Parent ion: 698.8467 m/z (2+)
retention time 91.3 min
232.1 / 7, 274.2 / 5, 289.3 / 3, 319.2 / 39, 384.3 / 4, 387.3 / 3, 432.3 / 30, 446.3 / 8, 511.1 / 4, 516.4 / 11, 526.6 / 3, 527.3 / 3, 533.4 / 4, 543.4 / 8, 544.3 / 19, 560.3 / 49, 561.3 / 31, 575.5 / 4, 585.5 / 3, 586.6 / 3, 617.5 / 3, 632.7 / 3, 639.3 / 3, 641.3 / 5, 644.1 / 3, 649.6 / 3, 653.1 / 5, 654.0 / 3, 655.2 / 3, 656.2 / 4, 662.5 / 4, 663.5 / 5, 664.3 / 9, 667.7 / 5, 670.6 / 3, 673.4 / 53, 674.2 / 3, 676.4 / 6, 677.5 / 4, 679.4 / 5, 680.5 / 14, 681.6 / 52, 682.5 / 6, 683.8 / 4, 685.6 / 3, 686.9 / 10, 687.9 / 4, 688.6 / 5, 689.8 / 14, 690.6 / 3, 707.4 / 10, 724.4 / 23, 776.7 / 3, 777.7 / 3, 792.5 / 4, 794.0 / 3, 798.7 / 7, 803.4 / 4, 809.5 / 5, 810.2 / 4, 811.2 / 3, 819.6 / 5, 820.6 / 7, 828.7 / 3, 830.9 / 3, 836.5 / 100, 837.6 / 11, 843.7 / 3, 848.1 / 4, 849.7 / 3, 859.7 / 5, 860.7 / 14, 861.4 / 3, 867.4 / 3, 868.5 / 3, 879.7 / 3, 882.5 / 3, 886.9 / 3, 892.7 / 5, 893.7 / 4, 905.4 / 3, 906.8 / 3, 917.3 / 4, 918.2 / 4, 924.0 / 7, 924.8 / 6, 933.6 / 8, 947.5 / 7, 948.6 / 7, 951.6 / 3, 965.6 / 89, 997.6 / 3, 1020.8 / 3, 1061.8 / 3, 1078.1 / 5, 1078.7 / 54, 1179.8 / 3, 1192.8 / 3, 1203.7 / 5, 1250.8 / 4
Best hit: [Carbamidomethyl]-FNLEYINNNAK (85%)
Modifications: carbamidomethylation on the N-terminus
Theoretical neutral mass: 1395.6783 Da
Mass error: +0.4 ppm
Bonds covered: 6 of 10
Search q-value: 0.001
Precursor neutral mass: 1395.679 Da
Assigned peaks: y4 = 446.3; y5 = 560.3; y6 = 673.4; y7 = 836.5; y8 = 965.6; y9 = 1078.7; b2 = 319.2; b3 = 432.3; b5 = 724.4; b7 = 951.6; y8-H2O = 947.5; b4-NH3 = 544.3; b5-NH3 = 707.4; b6-NH3 = 820.6; b7-H2O = 933.6; a6 = 809.5; b4-H2O or y5-NH3 = 543.4; p-H2O++ = 689.8; y6 isotope = 674.2

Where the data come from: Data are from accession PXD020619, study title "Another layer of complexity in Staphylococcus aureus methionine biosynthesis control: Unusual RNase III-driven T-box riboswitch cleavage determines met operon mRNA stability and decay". Biological source: Staphylococcus aureus subsp. aureus str. Newman. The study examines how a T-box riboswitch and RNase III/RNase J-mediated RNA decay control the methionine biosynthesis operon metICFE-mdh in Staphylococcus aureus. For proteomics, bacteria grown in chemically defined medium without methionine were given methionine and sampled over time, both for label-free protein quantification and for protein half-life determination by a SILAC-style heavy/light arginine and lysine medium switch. Peptides were generated by digestion with trypsin. Fragmentation technique: CID. Fragment m/z values are accurate only to about 0.5.